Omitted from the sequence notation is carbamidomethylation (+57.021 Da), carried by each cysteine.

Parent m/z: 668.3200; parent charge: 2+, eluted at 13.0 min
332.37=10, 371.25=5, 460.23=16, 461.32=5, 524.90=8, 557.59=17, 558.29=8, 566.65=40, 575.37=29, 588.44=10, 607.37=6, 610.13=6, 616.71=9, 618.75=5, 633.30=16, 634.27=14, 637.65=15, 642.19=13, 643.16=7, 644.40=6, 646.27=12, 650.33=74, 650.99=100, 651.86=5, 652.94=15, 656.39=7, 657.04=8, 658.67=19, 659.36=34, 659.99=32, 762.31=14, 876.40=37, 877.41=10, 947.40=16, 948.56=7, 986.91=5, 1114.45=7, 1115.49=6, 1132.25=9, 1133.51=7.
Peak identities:
* 332.37 = y3
* 460.23 = y5
* 461.32 = y5 13C
* 588.44 = y6 or b6
* 618.75 = y12 2+
* 659.36 = precursor-H2O 2+
* 876.40 = b8
* 877.41 = b8 13C
* 1114.45 = b11-H2O
Hits:
#1 VTTTANCQGAQGK: strong
PTMs: only the fixed ones
Intensity explained: 20%
Observed mass: 1334.625 Da
Order taken from the database: T2-Q8, G9-A10, Q11-K13

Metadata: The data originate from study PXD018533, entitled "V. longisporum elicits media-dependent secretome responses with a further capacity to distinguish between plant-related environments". The biological source of the sample is Verticillium longisporum. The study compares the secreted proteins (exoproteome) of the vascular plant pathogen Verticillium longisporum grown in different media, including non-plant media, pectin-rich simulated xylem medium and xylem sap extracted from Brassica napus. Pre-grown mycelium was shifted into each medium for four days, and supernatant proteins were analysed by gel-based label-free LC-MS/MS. Recorded for this sample: strain: Vl43; material: culture supernatant (exoproteome); medium: simulated xylem medium; time: 4 days in test medium after 4 days pre-culture. The digestion used trypsin. The spectra come from LTQ Orbitrap Velos, and fragmentation was by CID. Fragments were measured at unit resolution, so match them within 0.5 m/z.